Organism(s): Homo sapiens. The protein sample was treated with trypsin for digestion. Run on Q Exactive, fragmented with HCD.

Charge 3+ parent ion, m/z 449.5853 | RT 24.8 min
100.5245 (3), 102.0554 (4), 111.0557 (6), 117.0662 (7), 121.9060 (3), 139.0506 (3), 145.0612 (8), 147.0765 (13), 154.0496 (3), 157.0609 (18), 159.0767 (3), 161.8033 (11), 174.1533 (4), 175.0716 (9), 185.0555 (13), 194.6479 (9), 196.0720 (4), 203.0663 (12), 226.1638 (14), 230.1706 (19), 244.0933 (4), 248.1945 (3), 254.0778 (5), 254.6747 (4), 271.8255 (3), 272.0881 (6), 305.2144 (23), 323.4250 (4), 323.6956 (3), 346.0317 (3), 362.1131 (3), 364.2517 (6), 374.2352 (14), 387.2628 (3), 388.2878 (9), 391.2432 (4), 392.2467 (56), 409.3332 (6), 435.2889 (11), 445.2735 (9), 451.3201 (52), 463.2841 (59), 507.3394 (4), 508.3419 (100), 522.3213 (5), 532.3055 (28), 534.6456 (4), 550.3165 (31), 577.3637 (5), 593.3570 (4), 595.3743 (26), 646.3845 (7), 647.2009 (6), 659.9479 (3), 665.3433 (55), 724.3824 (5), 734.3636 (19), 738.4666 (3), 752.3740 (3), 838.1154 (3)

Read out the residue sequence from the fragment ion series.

Neutral precursor mass: 1345.734 Da, from m/z 449.5853 at charge 3+.

Stepping through the y ions from the C-terminus, beginning from water plus a proton (19.018):
y1 451.3201: +432.3023 = K(+304.21)
y2 508.3419: +57.0218 = G
y3 595.3743: +87.0324 = S
Interval from the last y ion to the full peptide (MH+): 751.37 = a gap of unknown composition

Series: b; read from: N-terminus; start: a proton (1.007):
b1 392.2467: +391.2394 = S with the terminal +304.21
b2 463.2841: +71.0374 = A
b3 550.3165: +87.0324 = S
b4 665.3433: +115.0268 = D
b5 752.3740: +87.0307 = S
Between the last b ion and the whole peptide (MH+ - H2O): 576.36 = a gap of unknown composition

The peptide in the match is (tmtpro)-SASDSSGK(tmtpro), at 1345.733 Da by calculation.

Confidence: 0.99
Annotation: 451.3201 (y1), 226.1638 (y1++), 508.3419 (y2), 254.6747 (y2++), 595.3743 (y3), 392.2467 (b1), 463.2841 (b2), 550.3165 (b3), 665.3433 (b4), 752.3740 (b5), 577.3637 (y3-H2O), 445.2735 (b2-H2O), 532.3055 (b3-H2O), 734.3636 (b5-H2O), 364.2517 (a1), 435.2889 (a2), 522.3213 (a3), 724.3824 (a5), 117.0662 (int. SG-CO), 145.0612 (int. SG), 147.0765 (int. SS-CO), 157.0609 (int. SS-H2O), 159.0767 (int. AS), 175.0716 (int. SS), 185.0555 (int. SD-H2O), 203.0663 (int. SD), 305.2144 (cleaved tag)